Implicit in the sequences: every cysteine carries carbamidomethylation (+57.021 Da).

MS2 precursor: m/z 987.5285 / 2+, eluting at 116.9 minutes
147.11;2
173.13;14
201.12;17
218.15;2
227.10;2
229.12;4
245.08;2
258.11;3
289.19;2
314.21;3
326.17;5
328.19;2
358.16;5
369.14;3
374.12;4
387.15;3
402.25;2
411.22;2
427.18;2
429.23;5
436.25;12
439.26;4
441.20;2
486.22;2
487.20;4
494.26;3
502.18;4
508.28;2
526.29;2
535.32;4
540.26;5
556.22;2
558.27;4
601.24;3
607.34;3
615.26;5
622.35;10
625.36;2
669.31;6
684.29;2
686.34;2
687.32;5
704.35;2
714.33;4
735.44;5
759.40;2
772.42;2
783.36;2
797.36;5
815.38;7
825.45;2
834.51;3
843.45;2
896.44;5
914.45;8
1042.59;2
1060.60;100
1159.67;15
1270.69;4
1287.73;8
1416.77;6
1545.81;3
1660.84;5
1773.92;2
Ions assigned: 147.11 [y1 +K] | 218.15 [y2 +A] | 289.19 [y3 +A] | 436.25 [y4 +F] | 535.32 [y5 +V] | 622.35 [y6 +S] | 735.44 [y7 +L] | 834.51 [y8 +V] | 1060.60 [y10 +PE] | 1159.67 [y11 +V] | 1287.73 [y12 +Q] | 1416.77 [y13 +E] | 1545.81 [y14 +E] | 1660.84 [y15 +D] | 1773.92 [y16 +L] | 201.12 [b2 +TV] | 314.21 [b3 +L] | 429.23 [b4 +D] | 558.27 [b5 +E] | 687.32 [b6 +E] | 815.38 [b7 +Q] | 914.45 [b8 +V] | 1042.59 [y10-H2O] | 1270.69 [y12-NH3] | 411.22 [b4-H2O] | 540.26 [b5-H2O] | 669.31 [b6-H2O] | 797.36 [b7-H2O] | 896.44 [b8-H2O] | 173.13 [a2] | 227.10 [int PE] | 229.12 [int LD] | 245.08 [int DE] | 258.11 [int EQ] | 326.17 [int VPE] | 328.19 [int VLD] | 358.16 [int LDE] | 369.14 [int EEQ-H2O] | 374.12 [int DEE] | 387.15 [int EEQ] | 486.22 [int EEQV] | 487.20 [int LDEE] | 502.18 [int DEEQ] | 526.29 [int PEVLS] | 625.36 [int PEVLSV]
ID: TVLDEEQVPEVLSVFAAK [secure]
PTMs: none | Elemental formula: C89H144N20O30 | Matched intensity: 86% | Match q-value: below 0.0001 | Observed mass: 1973.042 Da | Order not fixed by the main ion series: T1-V2, P9-E10

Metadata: Species of origin: Bacillus atrophaeus ATCC 9372. Spore proteins briefly migrated on SDS-PAGE, excised as a single band, trypsin digested, and analysed by LC-MS/MS on a Q Exactive HF. The digestion used trypsin. The data come from Q Exactive HF.